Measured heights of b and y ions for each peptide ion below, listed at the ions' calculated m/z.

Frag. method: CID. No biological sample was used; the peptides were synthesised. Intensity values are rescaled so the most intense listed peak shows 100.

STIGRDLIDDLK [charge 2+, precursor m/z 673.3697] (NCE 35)
189.09 (1) b2
260.20 (27) y2
302.17 (1) b3
359.19 (2) b4
372.21 (1) b7²⁺
375.22 (17) y3
416.23 (1) y7²⁺
486.26 (1) b9²⁺
490.25 (9) y4
494.28 (1) y8²⁺
515.29 (3) b5
522.79 (2) y9²⁺
543.77 (7) b10²⁺
579.33 (5) y10²⁺
600.32 (7) b11²⁺
603.33 (4) y5
630.32 (14) b6
716.42 (9) y6
743.40 (6) b7
831.45 (4) y7
856.49 (14) b8
971.52 (40) b9
987.55 (2) y8
1044.57 (3) y9
1086.54 (100) b10
1157.65 (1) y10
1199.63 (28) b11
1258.70 (1) y11

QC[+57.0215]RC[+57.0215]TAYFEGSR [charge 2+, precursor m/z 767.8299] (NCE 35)
262.15 (4) y2
289.10 (2) b2
319.17 (59) y3
389.16 (2) b6²⁺
415.20 (5) y7²⁺
445.20 (15) b3
448.22 (17) y4
470.69 (4) b7²⁺
544.23 (6) b8²⁺
545.73 (3) y9²⁺
595.28 (59) y5
605.23 (10) b4
623.79 (18) y10²⁺
637.26 (7) b10²⁺
680.77 (9) b11²⁺
706.28 (9) b5
777.31 (13) b6
829.38 (28) y7
930.43 (24) y8
940.38 (20) b7
1087.44 (16) b8
1090.46 (47) y9
1216.49 (100) b9
1246.56 (1) y10
1273.51 (2) b10
1360.54 (19) b11

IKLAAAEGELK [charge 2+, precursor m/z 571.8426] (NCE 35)
242.19 (19) b2
260.20 (9) y2
288.16 (1) y5²⁺
355.27 (10) b3
359.19 (1) y7²⁺
377.73 (1) b8²⁺
389.24 (1) y3
426.31 (6) b4
442.25 (1) b9²⁺
446.26 (6) y4
451.25 (1) y9²⁺
497.34 (6) b5
515.30 (22) y10²⁺
575.30 (1) y5
646.34 (13) y6
697.42 (3) b7
717.38 (23) y7
754.45 (1) b8
788.41 (38) y8
883.49 (15) b9
901.50 (100) y9
996.57 (4) b10
1029.59 (1) y10

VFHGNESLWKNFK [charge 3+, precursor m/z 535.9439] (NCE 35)
221.12 (1) b4²⁺
247.14 (4) b2
278.14 (1) b5²⁺
294.18 (1) y2
342.66 (1) b6²⁺
361.70 (4) y5²⁺
384.20 (11) b3
386.17 (2) b7²⁺
408.22 (5) y3
418.24 (2) y6²⁺
441.22 (1) b4
442.72 (1) b8²⁺
526.28 (1) y8²⁺
555.27 (1) b5
583.30 (2) y9²⁺
599.80 (1) b10²⁺
611.81 (26) y10²⁺
656.83 (1) b11²⁺
680.34 (100) y11²⁺
684.31 (6) b6
722.40 (12) y5
730.36 (5) b12²⁺
753.88 (6) y12²⁺
771.34 (3) b7
835.48 (2) y6
884.43 (3) b8
922.51 (1) y7
1051.56 (1) y8
1070.51 (1) b9
1165.60 (1) y9
1198.60 (1) b10
1222.62 (1) y10

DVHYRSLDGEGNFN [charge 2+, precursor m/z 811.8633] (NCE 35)
352.16 (9) b3
451.19 (3) y4
515.22 (4) b4
615.28 (6) b11²⁺
637.26 (18) y6
671.33 (16) b5
672.30 (39) b12²⁺
704.82 (63) y12²⁺
745.84 (100) b13²⁺
752.28 (5) y7
754.35 (31) y13²⁺
758.36 (8) b6
871.44 (26) b7
986.47 (57) b8
1108.50 (9) y10
1172.53 (38) b10
1229.55 (6) b11
1271.57 (4) y11
1343.60 (2) b12

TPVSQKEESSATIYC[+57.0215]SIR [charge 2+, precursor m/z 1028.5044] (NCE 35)
298.18 (3) b3
375.24 (7) y3
385.21 (6) b4
513.27 (14) b5
535.27 (37) y4
537.26 (1) b10²⁺
572.78 (8) b11²⁺
579.28 (5) y10²⁺
623.30 (4) b12²⁺
641.36 (21) b6
679.84 (8) b13²⁺
698.33 (75) y5
708.33 (7) y12²⁺
761.38 (4) b14²⁺
770.40 (14) b7
811.41 (34) y6
836.40 (14) y14²⁺
841.39 (8) b15²⁺
879.92 (67) y15²⁺
899.45 (38) b8
912.46 (41) y7
929.45 (26) y16²⁺
941.45 (8) b17²⁺
977.98 (14) y17²⁺
983.50 (53) y8
986.48 (32) b9
1070.53 (54) y9
1073.51 (12) b10
1144.55 (21) b11
1157.56 (88) y10
1245.60 (14) b12
1286.60 (60) y11
1358.68 (31) b13
1415.65 (100) y12
1521.74 (14) b14
1543.74 (55) y13
1671.80 (10) y14
1758.83 (20) y15
1857.90 (3) y16
1881.89 (7) b17

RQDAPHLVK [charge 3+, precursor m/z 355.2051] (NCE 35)
123.59 (1) y2²⁺
143.09 (1) b2²⁺
147.11 (14) y1
180.14 (1) y3²⁺
200.60 (2) b3²⁺
236.12 (3) b4²⁺
246.18 (5) y2
248.67 (28) y4²⁺
285.17 (5) b2
297.19 (35) y5²⁺
332.71 (100) y6²⁺
359.27 (5) y3
390.22 (1) y7²⁺
400.19 (93) b3
409.72 (42) b7²⁺
454.25 (2) y8²⁺
459.25 (22) b8²⁺
471.23 (26) b4
496.32 (15) y4
568.28 (7) b5
593.38 (15) y5
664.41 (1) y6
705.34 (3) b6
779.44 (1) y7
818.43 (1) b7

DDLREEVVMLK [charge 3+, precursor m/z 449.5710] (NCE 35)
147.11 (3) y1
196.12 (1) y3²⁺
231.06 (13) b2
245.66 (6) y4²⁺
250.63 (2) b4²⁺
260.20 (4) y2
295.19 (4) y5²⁺
315.15 (2) b5²⁺
344.15 (3) b3
359.71 (4) y6²⁺
379.67 (11) b6²⁺
391.24 (28) y3
429.20 (24) b7²⁺
478.74 (5) b8²⁺
490.31 (38) y4
500.25 (1) b4
502.28 (18) y8²⁺
558.83 (100) y9²⁺
589.37 (15) y5
600.80 (5) b10²⁺
616.34 (4) y10²⁺
629.29 (2) b5
718.42 (2) y6
758.33 (8) b6
847.46 (1) y7
857.40 (5) b7
956.47 (1) b8
1087.51 (1) b9

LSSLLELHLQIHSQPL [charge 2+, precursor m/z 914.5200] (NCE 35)
288.16 (1) b3
357.21 (1) y3
401.24 (1) b4
444.25 (1) y4
447.26 (1) b8²⁺
468.27 (1) y8²⁺
514.32 (1) b5
581.30 (12) y5
593.34 (1) y10²⁺
624.37 (3) b11²⁺
643.37 (3) b6
657.86 (1) y11²⁺
692.90 (8) b12²⁺
694.39 (9) y6
714.40 (1) y12²⁺
736.42 (7) b13²⁺
756.45 (3) b7
770.95 (1) y13²⁺
800.45 (100) b14²⁺
814.46 (3) y14²⁺
822.45 (9) y7
848.97 (12) b15²⁺
857.98 (6) y15²⁺
893.51 (10) b8
935.53 (8) y8
1006.59 (15) b9
1072.59 (17) y9
1134.65 (18) b10
1185.67 (8) y10
1247.74 (29) b11
1314.72 (7) y11
1384.79 (16) b12
1427.80 (2) y12
1471.83 (5) b13
1599.89 (16) b14
1627.92 (1) y14
1696.94 (1) b15

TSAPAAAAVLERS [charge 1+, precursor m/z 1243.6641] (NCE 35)
357.18 (1) b4
391.19 (1) y3
428.21 (1) b5
499.25 (2) b6
504.28 (4) y4
570.29 (3) b7
603.35 (5) y5
641.33 (4) b8
674.38 (7) y6
740.39 (8) b9
745.42 (6) y7
816.46 (9) y8
853.48 (4) b10
887.49 (2) y9
982.52 (4) b11
984.55 (35) y10
1055.58 (18) y11
1138.62 (100) b12
1142.62 (13) y12

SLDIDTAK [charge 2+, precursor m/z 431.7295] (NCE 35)
147.11 (1) y1
201.12 (25) b2
218.15 (1) y2
274.16 (1) y5²⁺
316.15 (8) b3
319.20 (2) y3
331.67 (1) y6²⁺
388.21 (1) y7²⁺
544.26 (1) b5
547.31 (9) y5
645.31 (1) b6
662.34 (100) y6
716.35 (1) b7
775.42 (1) y7